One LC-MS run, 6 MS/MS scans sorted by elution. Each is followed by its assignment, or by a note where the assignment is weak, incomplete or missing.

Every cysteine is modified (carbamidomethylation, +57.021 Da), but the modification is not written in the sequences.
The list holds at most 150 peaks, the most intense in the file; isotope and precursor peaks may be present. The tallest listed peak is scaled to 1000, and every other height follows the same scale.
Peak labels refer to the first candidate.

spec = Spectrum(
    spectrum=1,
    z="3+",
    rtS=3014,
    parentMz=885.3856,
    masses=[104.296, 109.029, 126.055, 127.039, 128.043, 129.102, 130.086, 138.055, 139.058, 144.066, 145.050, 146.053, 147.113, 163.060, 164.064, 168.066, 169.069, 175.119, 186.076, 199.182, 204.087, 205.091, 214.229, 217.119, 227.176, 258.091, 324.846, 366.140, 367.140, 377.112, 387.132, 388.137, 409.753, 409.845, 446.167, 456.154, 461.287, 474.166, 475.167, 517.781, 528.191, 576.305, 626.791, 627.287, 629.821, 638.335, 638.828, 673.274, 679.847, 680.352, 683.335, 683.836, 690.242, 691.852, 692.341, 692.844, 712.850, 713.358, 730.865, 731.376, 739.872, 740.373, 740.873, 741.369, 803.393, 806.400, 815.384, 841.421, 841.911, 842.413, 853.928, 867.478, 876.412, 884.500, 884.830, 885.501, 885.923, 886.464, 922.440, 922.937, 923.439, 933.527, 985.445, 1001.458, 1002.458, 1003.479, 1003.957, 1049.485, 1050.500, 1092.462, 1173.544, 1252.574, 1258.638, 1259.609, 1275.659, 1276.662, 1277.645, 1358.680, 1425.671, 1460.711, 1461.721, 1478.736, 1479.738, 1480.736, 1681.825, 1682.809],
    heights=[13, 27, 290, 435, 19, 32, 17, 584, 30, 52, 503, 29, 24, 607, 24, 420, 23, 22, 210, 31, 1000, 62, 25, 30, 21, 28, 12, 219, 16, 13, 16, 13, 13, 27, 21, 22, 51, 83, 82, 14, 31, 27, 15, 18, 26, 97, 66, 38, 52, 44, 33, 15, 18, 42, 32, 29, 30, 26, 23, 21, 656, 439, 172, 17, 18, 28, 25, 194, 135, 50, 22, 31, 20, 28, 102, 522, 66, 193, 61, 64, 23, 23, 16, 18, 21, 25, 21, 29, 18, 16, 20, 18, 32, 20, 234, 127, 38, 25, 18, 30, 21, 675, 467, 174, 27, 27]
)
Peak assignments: nothing assigned
Top candidate: no confident match

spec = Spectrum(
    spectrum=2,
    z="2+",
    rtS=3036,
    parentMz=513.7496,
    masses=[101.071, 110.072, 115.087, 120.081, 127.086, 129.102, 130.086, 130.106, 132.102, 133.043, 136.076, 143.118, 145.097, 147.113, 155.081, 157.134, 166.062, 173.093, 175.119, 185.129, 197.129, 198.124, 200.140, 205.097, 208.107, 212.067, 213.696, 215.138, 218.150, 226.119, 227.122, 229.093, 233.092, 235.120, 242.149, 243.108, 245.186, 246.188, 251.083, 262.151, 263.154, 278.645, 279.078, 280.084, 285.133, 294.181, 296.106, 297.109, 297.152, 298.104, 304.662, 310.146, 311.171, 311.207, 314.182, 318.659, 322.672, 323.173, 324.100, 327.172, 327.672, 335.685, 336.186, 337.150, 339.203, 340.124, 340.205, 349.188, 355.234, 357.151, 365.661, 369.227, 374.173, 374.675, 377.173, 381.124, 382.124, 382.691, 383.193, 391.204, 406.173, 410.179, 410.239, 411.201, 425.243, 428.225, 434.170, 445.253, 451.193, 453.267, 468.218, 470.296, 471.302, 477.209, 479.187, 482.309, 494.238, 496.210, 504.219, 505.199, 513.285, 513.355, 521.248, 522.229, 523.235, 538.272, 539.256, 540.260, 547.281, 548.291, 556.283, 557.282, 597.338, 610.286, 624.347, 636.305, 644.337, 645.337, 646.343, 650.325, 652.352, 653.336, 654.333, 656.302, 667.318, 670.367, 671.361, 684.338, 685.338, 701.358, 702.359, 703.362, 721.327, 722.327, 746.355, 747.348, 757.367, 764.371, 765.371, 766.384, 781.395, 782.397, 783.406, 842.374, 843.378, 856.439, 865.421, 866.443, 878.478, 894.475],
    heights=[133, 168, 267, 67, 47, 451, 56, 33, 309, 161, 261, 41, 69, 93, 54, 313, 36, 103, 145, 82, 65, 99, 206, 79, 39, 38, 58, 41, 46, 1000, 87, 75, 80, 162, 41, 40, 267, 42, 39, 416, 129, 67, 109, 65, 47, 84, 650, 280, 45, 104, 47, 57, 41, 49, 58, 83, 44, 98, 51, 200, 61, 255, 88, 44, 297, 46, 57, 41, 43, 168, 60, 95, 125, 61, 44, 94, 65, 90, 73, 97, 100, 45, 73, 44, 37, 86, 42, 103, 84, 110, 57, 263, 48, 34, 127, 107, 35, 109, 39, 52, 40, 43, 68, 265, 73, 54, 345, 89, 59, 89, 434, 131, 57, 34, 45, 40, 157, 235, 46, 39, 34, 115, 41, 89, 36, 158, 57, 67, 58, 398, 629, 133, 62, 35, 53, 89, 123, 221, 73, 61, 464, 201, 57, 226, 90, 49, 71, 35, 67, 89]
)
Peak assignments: y1 +K = 147.113, y2 +A = 218.150, y3 +M = 349.188, y6 +SGY = 656.302, y8 +GE = 842.374, b2 +AL = 185.129, b3 +G = 242.149, y1-H2O = 129.102, y1-NH3 = 130.086, y2-H2O = 200.140, a2 = 157.134, immonium Y = 136.076, y1-H2O 13C = 130.106, y8 13C = 843.378
Top candidate: ALGESGYMAK, low
Likely interfering peptide: CYGPGLDSR (2+), giving y1 = 175.119, y2 = 262.151, b2 = 324.100, b3 = 381.124, y5 = 547.281, y6 = 644.337, y7 = 701.358

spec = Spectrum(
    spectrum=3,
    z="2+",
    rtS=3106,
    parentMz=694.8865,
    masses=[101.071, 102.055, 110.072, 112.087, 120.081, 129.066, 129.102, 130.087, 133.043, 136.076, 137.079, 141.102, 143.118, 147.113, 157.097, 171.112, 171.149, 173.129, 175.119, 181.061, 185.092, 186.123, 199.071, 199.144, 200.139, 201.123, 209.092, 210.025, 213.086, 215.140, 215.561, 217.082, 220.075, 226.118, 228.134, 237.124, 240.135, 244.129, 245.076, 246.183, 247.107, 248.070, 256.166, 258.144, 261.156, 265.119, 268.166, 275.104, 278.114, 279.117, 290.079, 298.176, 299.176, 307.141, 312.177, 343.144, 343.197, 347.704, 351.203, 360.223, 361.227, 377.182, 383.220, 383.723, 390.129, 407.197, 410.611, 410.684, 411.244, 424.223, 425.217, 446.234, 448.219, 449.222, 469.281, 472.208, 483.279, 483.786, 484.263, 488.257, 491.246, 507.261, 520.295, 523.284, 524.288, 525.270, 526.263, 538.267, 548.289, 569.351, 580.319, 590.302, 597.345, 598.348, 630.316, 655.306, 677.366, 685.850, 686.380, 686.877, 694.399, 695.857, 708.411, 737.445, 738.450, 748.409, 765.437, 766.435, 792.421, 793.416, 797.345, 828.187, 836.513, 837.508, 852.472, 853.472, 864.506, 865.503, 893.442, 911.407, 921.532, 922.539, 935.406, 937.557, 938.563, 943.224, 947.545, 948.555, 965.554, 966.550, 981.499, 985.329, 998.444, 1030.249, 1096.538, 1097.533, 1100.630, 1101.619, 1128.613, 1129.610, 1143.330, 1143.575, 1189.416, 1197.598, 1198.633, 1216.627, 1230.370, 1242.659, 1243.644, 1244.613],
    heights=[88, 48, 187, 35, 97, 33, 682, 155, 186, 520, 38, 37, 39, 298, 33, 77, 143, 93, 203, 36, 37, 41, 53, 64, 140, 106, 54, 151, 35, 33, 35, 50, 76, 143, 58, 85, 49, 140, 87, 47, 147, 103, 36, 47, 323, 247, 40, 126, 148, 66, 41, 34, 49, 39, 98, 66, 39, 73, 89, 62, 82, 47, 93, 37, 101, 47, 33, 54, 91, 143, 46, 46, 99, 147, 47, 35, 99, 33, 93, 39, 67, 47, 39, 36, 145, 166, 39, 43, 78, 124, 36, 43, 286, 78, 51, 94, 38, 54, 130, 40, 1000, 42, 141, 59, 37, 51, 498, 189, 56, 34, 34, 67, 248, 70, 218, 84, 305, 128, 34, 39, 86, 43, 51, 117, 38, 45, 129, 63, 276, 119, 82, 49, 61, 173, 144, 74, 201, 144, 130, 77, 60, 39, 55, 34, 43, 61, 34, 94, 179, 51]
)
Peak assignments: nothing assigned
Top candidate: not identified

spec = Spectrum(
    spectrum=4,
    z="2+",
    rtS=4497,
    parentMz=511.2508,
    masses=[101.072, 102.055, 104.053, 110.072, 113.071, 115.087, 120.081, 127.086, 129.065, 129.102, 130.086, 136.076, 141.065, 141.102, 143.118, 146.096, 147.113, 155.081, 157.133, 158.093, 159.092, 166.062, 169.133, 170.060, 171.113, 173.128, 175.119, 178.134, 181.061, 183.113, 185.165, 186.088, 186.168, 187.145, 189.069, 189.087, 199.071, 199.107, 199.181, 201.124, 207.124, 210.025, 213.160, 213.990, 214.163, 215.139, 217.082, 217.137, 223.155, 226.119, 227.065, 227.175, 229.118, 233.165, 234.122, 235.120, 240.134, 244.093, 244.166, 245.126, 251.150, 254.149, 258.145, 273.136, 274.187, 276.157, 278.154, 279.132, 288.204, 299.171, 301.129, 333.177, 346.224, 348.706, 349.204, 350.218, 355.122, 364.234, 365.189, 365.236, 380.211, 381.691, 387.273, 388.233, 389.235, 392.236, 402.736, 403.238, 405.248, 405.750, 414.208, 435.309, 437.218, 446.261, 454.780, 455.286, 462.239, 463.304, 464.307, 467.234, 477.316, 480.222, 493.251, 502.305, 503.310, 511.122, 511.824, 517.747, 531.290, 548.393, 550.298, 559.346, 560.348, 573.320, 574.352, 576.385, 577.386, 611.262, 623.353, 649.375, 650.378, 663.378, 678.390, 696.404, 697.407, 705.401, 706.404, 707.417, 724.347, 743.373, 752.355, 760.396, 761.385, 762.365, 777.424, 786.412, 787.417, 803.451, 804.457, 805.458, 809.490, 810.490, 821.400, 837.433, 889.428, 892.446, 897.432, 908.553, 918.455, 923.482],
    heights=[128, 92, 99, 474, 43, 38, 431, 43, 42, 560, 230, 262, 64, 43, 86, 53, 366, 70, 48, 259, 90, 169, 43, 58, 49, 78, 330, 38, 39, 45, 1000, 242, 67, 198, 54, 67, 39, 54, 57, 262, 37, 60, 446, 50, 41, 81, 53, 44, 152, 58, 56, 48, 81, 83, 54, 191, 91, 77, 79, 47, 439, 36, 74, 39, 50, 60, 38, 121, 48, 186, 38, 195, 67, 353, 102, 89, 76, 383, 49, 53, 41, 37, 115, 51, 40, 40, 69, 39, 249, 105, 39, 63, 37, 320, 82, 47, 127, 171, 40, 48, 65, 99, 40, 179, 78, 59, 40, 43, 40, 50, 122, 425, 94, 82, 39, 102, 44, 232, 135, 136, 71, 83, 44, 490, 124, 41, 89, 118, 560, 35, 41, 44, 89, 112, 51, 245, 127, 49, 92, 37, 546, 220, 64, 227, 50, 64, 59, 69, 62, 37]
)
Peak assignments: y1 +R = 175.119, y2 +V = 274.187, y3 +I = 387.273, y4 +D = 502.305, y5 +F = 649.375, y6 +Q = 777.424, y7 +D = 892.446, y1-NH3 = 158.093, y6-NH3 = 760.396, y6-H2O 2+ = 380.211, b2-H2O = 227.065, b3-H2O = 355.122, a1 = 102.055, a2 = 217.082, immonium Q = 101.072, immonium F = 120.081, y4 13C = 503.310, y5 13C = 650.378
Top candidate: EDQFDIVR, high

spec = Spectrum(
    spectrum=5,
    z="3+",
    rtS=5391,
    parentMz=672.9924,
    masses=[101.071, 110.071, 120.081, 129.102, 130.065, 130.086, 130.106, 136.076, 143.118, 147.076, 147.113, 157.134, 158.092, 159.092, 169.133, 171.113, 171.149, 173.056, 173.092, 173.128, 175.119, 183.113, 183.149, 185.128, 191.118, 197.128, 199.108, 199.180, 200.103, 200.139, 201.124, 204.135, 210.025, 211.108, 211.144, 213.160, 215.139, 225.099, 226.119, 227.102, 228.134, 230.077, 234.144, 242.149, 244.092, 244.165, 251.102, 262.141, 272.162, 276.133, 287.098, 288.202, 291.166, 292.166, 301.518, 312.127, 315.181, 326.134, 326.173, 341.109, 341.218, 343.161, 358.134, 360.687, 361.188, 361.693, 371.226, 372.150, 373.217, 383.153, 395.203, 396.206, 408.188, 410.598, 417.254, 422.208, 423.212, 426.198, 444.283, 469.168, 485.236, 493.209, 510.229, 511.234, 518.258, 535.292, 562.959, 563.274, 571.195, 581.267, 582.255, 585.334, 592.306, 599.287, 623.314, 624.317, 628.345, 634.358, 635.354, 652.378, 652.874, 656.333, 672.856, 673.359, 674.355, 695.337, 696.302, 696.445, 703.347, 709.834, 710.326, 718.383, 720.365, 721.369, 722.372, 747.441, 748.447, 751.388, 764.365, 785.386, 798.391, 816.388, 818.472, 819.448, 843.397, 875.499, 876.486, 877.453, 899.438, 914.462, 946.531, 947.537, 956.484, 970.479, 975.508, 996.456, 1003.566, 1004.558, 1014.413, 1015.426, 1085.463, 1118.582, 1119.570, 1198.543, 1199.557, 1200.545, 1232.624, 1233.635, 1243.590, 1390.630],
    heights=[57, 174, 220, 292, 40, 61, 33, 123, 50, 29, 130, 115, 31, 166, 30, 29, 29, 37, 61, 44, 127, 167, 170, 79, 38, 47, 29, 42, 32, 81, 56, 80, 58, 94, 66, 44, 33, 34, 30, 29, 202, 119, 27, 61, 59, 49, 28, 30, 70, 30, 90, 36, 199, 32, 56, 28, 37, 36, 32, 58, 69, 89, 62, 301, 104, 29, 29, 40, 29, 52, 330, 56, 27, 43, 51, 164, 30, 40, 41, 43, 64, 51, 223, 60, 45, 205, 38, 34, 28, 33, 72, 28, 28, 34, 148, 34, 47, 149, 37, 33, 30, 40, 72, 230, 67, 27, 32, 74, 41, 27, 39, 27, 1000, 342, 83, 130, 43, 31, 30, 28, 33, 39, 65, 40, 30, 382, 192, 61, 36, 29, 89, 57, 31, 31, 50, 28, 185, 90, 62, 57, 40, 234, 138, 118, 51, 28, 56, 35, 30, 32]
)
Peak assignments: y1 +R = 175.119, y3 +GY = 395.203, y4 +D = 510.229, y5 +I = 623.314, y6 +P = 720.365, y6 2+ = 360.687, b2 +LA = 185.128, b5 +WKE = 628.345, b8 2+ +PED = 485.236, b11 +DGG = 1198.543, y1-NH3 = 158.092, y4-NH3 = 493.209, y6-NH3 = 703.347, a2 = 157.134, int(DGG) = 230.077, int(PID) = 326.173, int(PEDDGG) = 571.195, immonium Y = 136.076, immonium W = 159.092, y6 2+ 13C = 361.188, y6 2+ 13C2 = 361.693, y3 13C = 396.206, y4 13C = 511.234, y5 13C = 624.317, y6 13C = 721.369, y6 13C2 = 722.372, b11 13C = 1199.557
Top candidate: LAWKEPEDDGGVPIDGYR, very high
Likely interfering peptide: LNDGAGAIVLMSGK (2+), giving y1 = 147.113, y2 = 204.135, b2 = 228.134, y3 = 291.166, b3 = 343.161, y4 = 422.208, y5 = 535.292, y6 = 634.358, y7 = 747.441, y9 = 875.499, y11 = 1003.566, y12 = 1118.582, y13 = 1232.624

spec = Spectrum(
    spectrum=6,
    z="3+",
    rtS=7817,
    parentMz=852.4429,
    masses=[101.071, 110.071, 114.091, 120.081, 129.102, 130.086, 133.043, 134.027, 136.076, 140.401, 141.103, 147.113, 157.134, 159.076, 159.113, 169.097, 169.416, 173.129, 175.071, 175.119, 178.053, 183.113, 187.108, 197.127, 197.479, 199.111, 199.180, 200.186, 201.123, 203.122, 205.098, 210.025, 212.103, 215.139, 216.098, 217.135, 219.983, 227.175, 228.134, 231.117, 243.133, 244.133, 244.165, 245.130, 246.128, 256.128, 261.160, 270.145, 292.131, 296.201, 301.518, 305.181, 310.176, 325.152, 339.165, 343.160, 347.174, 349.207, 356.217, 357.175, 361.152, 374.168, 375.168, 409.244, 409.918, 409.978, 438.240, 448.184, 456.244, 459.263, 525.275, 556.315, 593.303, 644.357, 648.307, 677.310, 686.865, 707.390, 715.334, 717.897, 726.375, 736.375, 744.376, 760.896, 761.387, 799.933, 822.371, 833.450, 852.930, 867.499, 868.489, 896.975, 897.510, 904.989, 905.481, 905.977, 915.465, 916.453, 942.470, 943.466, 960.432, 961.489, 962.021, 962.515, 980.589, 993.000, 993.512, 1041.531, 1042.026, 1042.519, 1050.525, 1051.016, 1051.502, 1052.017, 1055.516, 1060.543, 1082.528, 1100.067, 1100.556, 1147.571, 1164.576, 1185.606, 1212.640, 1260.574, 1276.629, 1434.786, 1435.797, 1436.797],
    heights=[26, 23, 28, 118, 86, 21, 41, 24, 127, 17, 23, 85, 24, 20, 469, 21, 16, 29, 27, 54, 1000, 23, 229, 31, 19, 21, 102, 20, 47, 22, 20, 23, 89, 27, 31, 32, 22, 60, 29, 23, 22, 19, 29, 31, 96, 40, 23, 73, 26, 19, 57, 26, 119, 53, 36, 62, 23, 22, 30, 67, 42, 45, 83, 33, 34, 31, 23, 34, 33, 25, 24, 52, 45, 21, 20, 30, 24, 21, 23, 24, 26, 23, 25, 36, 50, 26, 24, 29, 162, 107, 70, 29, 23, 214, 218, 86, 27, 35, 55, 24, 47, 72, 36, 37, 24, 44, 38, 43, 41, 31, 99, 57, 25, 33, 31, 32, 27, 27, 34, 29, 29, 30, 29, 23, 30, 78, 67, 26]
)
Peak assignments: y1 +K = 147.113, y2 +Y = 310.176, y3 +V = 409.244, y4 +F = 556.315, y7 +PTI = 867.499, y8 +L = 980.589, y12 = 1434.786, y12 2+ = 717.897, y15 2+ +PNY = 904.989, y17 2+ +CI = 1041.531, b2 +SV = 187.108, y1-H2O = 129.102, y1-NH3 = 130.086, y4-NH3 2+ = 270.145, b2-H2O = 169.097, b3-H2O = 256.128, b4-H2O = 343.160, b5-H2O = 456.244, a2 = 159.113, int(SLC) = 361.152, int(PNY) = 375.168, int(SSLC) = 448.184, int(PTIF) = 459.263, immonium F = 120.081, immonium C(cam) = 133.043, immonium Y = 136.076, y17 2+ 13C = 1042.026, y17 2+ 13C2 = 1042.519, y12 13C = 1435.797, y12 13C2 = 1436.797
Top candidate: SVSSLCIPNYPDKNLPTIFVYK, high

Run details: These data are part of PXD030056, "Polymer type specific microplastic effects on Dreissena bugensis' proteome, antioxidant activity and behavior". The specimen is from Dreissena rostriformis bugensis. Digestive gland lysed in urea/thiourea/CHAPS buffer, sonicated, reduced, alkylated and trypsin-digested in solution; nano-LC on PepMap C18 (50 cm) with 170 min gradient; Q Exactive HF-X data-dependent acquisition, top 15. The proteins underwent trypsin digestion. The mass spectrometer was Q Exactive HF-X.